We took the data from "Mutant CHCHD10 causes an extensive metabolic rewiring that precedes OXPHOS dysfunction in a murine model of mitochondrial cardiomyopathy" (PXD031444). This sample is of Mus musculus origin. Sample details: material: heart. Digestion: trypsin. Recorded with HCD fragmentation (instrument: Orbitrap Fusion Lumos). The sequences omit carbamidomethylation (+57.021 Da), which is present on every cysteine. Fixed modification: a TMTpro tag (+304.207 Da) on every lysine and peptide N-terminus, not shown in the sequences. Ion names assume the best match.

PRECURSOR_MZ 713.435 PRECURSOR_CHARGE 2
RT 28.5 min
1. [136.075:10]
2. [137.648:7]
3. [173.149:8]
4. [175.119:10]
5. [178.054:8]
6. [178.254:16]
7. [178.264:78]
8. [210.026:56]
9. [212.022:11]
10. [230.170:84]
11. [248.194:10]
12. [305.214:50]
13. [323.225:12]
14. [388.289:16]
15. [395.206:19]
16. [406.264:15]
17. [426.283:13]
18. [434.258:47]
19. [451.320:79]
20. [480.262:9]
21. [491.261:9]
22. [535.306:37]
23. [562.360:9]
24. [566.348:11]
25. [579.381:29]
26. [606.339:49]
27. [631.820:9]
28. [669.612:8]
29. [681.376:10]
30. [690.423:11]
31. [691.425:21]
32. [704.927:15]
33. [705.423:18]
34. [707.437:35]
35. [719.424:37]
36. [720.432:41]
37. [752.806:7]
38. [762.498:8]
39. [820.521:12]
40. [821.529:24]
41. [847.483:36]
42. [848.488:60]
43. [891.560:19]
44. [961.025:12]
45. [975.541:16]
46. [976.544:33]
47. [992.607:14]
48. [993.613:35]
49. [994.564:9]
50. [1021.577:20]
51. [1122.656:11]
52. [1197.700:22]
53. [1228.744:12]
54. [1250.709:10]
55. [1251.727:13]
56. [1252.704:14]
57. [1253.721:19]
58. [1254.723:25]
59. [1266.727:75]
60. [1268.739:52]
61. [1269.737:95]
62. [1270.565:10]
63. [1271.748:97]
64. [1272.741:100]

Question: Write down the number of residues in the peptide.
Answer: Length: 7 residues.

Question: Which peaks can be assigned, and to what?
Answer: cleaved tag = 305.214; a1 = 406.264; b1 = 434.258; y1 = 451.320; b2 = 535.306; y2-NH3 = 562.360; y2 = 579.381; b3 = 606.339; parent-NH3 2+ = 704.927; parent-NH3 2+ 13C = 705.423; y3 = 707.437; b4 = 719.424; y4 = 820.521; b5 = 847.483; y5 = 891.560; b6 = 975.541; y6 = 992.607

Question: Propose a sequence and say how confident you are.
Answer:
#1 ETALQQK: confident, 99%